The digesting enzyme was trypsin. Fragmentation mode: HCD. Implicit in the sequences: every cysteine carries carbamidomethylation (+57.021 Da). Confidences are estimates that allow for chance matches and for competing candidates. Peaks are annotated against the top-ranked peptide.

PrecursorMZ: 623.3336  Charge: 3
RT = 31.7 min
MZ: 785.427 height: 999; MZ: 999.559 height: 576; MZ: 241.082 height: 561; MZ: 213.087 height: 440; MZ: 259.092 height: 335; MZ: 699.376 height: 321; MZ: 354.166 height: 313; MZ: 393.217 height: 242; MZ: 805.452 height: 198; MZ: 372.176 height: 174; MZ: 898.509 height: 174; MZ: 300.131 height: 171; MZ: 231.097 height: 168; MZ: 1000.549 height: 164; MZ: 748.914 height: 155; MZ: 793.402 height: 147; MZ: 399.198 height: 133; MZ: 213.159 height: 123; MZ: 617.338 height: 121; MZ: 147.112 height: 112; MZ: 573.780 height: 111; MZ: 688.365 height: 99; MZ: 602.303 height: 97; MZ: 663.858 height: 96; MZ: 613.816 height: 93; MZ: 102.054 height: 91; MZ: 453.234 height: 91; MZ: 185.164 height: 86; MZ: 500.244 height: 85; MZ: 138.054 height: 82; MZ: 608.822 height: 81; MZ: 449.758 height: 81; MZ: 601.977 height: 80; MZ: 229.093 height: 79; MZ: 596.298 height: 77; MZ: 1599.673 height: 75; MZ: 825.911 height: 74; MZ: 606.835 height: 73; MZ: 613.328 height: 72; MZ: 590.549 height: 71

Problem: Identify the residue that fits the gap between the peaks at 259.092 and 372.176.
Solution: The step is 113.084; leucine or isoleucine (L/I) has residue mass 113.084 and matches it.

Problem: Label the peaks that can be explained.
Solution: a1 102.05; y1 147.11; int. LV-CO 185.16; int. LV 213.16; int. NN 229.09; a2 231.10; b2-H2O 241.08; b2 259.09; int. ANN 300.13; b3-H2O 354.17; b3 372.18; y7^2+ 393.22; int. VANN 399.20; y8^2+ 449.76; b4-H2O 453.23; y11^2+ 606.84; y5 617.34; y12^2+ 663.86; y6 688.37; y13^2+ 699.38; y14^2+ 748.91; y7 785.43; y15^2+ 805.45; y8 898.51; y9 999.56

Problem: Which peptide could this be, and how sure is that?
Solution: [+42.0106]-SELVANNVTLPAGEQRK [99%]